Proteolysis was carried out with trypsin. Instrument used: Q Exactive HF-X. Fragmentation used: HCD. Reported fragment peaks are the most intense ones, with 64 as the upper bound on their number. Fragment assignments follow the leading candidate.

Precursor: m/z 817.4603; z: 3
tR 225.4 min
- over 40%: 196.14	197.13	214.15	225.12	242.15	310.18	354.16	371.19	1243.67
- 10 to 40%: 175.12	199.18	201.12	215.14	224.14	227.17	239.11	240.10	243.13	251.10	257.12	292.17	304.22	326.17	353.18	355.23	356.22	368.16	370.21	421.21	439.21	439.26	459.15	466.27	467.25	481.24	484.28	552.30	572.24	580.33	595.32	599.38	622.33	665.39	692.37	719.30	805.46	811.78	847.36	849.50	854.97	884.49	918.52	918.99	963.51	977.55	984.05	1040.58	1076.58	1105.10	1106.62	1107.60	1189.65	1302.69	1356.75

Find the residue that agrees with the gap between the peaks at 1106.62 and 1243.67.
A gap of 137.05 fits histidine (H), residue mass 137.06.

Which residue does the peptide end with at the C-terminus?
K, that is, lysine.

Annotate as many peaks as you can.
199.18: int IL-CO
214.15: a(2)+
215.14: int LE-CO
224.14: b(2)-H2O+
225.12: b(2)-NH3+
227.17: int IL
242.15: b(2)+
243.13: int LE
257.12: int QQ
292.17: y(2)-H2O+
310.18: y(2)+
353.18: b(3)-H2O+
354.16: b(3)-NH3+
355.23: int ILQ
356.22: int LEI
370.21: int LQQ
371.19: b(3)+
421.21: y(3)-H2O+
439.21: y(3)+
466.27: b(4)-H2O+
467.25: b(4)-NH3+
484.28: b(4)+
552.30: y(4)+
580.33: b(5)-NH3+
622.33: y(10)++
665.39: y(5)+
811.78: precursor-NH3+++
849.50: y(7)+
854.97: y(14)-NH3++
884.49: b(15)-H2O++
918.99: y(15)-NH3++
963.51: b(8)-H2O+
977.55: y(8)+
984.05: y(16)++
1040.58: y(17)++
1105.10: y(18)++
1106.62: y(9)+
1243.67: y(10)+
1356.75: y(11)+

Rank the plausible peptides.
- QLEILQQQLLHEQALLLEYK (0.99)

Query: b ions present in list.
b2, b3 and b4.

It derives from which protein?
non-specific serine/threonine protein kinase (TNIK, U3EVE6, Callithrix jacchus), residues 457 to 476; the same sequence is also encoded elsewhere (other genes: 1).

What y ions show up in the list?
y2, y3, y4, y5, y7, y8, y9, y10, y11, y16, y17 and y18.

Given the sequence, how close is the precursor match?
The calculated m/z is 817.4600, so the error is +0.4 ppm.